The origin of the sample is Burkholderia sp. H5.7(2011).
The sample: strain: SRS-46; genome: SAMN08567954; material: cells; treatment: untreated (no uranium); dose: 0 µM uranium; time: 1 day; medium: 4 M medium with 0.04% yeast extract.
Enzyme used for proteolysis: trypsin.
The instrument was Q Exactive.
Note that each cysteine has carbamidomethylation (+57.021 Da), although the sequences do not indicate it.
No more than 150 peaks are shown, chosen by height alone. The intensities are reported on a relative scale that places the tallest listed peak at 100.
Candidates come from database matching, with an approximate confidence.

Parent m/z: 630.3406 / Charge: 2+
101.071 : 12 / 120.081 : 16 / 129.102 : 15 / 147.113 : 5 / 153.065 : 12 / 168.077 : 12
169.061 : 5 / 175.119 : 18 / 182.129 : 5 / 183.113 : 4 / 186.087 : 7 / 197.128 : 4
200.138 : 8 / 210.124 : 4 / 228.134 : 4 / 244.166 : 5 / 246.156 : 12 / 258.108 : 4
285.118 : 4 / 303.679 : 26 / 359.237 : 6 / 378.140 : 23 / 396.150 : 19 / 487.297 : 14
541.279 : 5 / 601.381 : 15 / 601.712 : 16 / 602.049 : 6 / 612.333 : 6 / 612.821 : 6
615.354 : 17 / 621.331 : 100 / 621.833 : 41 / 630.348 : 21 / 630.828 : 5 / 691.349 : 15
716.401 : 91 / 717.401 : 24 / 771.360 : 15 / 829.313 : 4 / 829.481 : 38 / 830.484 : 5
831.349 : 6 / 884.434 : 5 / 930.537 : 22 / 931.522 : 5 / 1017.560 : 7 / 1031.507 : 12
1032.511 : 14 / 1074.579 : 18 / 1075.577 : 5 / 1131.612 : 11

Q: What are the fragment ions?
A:
175.12,y1 +R
246.16,y2 +A
359.24,y3 +L
487.30,y4 +Q
615.35,y5 +Q
716.40,y6 +T
829.48,y7 +I
930.54,y8 +T
1017.56,y9 +S
1074.58,y10 +G
1131.61,y11 +G
186.09,b2 +QG
168.08,b2-H2O
169.06,b2-NH3
101.07,a1
621.33,parent-H2O++
621.83,parent-H2O++ 13C
717.40,y6 13C
830.48,y7 13C
1075.58,y10 13C

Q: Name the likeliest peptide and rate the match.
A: QGGSTITQQLAR [99%]

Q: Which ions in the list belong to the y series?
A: y1, y2, y3, y4, y5, y6, y7, y8, y9, y10 and y11.

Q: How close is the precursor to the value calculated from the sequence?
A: m/z calculated: 630.3388. Resulting error: +2.9 ppm.